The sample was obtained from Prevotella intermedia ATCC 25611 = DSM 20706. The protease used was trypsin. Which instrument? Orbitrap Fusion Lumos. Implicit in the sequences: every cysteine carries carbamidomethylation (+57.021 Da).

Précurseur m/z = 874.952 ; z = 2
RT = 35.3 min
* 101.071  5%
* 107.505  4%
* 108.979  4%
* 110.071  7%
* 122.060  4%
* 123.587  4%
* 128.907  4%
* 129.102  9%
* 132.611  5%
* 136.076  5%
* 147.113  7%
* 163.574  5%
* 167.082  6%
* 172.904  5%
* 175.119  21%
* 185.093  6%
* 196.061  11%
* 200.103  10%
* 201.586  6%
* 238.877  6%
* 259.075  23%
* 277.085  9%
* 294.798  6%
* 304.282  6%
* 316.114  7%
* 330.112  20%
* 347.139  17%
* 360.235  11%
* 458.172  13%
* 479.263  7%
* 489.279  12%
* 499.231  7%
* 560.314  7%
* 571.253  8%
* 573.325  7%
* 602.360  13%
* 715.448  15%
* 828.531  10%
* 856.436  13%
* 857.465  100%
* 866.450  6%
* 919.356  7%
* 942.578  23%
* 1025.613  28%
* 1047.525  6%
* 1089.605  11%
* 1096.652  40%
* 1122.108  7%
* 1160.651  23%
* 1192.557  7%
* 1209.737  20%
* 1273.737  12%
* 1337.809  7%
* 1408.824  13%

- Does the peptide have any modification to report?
  Yes. Reportable: oxidation on M2 and oxidation on M7.

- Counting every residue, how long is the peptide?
  Residues: 15.

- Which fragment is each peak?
  101.071 is Q immonium, 175.119 is y1, 259.075 is b2-H2O, 277.085 is b2, 330.112 is b3-H2O, 347.139 is internal-M[+15.9949]AQ, 360.235 is y3, 458.172 is b4-H2O, 489.279 is y4, 571.253 is b5-H2O, 602.360 is y5, 715.448 is y6, 828.531 is y7, 866.450 is precursor-NH3++, 942.578 is y8, 1025.613 is y9-CH4SO, 1089.605 is y9, 1096.652 is y10-CH4SO, 1160.651 is y10, 1209.737 is y11-CH4SO, 1273.737 is y11, 1408.824 is y13-CH4SO

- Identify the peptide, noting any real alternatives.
  EM[+15.9949]AQLAM[+15.9949]NLLLEGKR (confident)

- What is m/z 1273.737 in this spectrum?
  The m/z 1273.737 peak is y11, meaning the last 11 residues (LAMNLLLEGKR), charge 1+.

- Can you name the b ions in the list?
  b2.

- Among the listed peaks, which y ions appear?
  y1, y3, y4, y5, y6, y7, y8, y9, y10 and y11.

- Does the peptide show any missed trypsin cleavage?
  missed=1; after K14.